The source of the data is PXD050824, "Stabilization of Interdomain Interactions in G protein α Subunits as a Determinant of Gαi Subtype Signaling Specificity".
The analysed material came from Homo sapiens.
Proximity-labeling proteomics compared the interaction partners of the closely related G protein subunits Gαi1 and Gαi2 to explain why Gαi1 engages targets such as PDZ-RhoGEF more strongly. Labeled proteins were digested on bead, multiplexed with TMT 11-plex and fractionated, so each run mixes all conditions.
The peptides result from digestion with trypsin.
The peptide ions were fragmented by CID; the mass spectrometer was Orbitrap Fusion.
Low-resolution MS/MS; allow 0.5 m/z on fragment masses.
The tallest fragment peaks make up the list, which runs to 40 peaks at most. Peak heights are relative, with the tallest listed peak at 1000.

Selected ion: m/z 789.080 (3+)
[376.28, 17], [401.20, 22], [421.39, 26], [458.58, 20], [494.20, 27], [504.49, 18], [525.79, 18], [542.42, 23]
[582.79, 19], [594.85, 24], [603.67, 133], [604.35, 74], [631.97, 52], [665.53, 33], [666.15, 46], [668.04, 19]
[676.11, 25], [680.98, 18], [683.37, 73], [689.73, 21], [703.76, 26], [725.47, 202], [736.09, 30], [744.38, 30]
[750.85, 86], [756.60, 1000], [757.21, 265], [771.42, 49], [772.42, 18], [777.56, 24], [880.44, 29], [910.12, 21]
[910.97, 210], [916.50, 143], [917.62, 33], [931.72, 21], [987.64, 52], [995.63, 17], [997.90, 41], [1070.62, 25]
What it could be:
1. (+229.16)-RRPS(+79.97)DENTIAPSEVQK(+229.16) (0.65)
2. (+229.16)-RRPSDENT(+79.97)IAPSEVQK(+229.16) (0.15)
Localization is not certain.
Labelled peaks for the leading candidate: b2 at 542.42; y3 at 603.67; b10^2+ at 725.47; p-H3PO4^3+ at 756.60; y6 at 916.50; y6 M+1 at 917.62; b14^2+ at 931.72; y7 at 987.64